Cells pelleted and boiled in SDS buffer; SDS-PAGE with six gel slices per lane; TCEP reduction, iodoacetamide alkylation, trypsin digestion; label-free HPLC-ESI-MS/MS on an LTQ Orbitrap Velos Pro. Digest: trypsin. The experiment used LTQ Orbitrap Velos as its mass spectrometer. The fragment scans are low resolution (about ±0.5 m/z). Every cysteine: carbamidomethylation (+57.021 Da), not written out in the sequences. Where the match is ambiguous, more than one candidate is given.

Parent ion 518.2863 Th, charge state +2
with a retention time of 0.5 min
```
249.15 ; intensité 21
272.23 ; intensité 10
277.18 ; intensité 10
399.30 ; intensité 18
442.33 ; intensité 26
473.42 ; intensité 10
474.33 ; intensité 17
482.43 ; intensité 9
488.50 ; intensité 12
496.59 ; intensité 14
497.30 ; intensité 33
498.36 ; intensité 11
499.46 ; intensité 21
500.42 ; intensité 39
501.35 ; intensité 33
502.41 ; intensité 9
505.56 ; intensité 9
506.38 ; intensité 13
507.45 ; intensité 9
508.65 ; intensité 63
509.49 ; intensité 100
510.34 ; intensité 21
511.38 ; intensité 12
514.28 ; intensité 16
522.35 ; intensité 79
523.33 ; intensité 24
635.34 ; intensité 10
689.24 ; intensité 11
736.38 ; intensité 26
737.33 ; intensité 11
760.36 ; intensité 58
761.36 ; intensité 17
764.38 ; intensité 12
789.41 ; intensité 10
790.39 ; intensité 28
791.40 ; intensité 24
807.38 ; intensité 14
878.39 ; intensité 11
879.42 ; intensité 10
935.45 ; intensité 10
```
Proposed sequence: RLEDHLPR [confident]
Formula: C44H74N16O13 | Intensity explained: 34% | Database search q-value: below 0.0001 | Observed mass: 1034.558 Da | Residues whose order the peaks leave open: R1-E3, H5-L6, P7-R8
Ion assignments:
```
249.15 ; intensité 21 = ?
272.23 ; intensité 10 = y2
277.18 ; intensité 10 = ?
399.30 ; intensité 18 = b3
442.33 ; intensité 26 = ?
473.42 ; intensité 10 = ?
474.33 ; intensité 17 = ?
482.43 ; intensité 9 = ?
488.50 ; intensité 12 = ?
496.59 ; intensité 14 = ?
497.30 ; intensité 33 = b4-17
498.36 ; intensité 11 = b4-17+i
499.46 ; intensité 21 = ?
500.42 ; intensité 39 = ?
501.35 ; intensité 33 = ?
502.41 ; intensité 9 = ?
505.56 ; intensité 9 = ?
506.38 ; intensité 13 = ?
507.45 ; intensité 9 = ?
508.65 ; intensité 63 = ?
509.49 ; intensité 100 = prec-18^2
510.34 ; intensité 21 = ?
511.38 ; intensité 12 = ?
514.28 ; intensité 16 = b4
522.35 ; intensité 79 = y4
523.33 ; intensité 24 = y4+i
635.34 ; intensité 10 = ?
689.24 ; intensité 11 = ?
736.38 ; intensité 26 = ?
737.33 ; intensité 11 = ?
760.36 ; intensité 58 = ?
761.36 ; intensité 17 = ?
764.38 ; intensité 12 = b6
789.41 ; intensité 10 = ?
790.39 ; intensité 28 = ?
791.40 ; intensité 24 = ?
807.38 ; intensité 14 = ?
878.39 ; intensité 11 = ?
879.42 ; intensité 10 = ?
935.45 ; intensité 10 = ?
```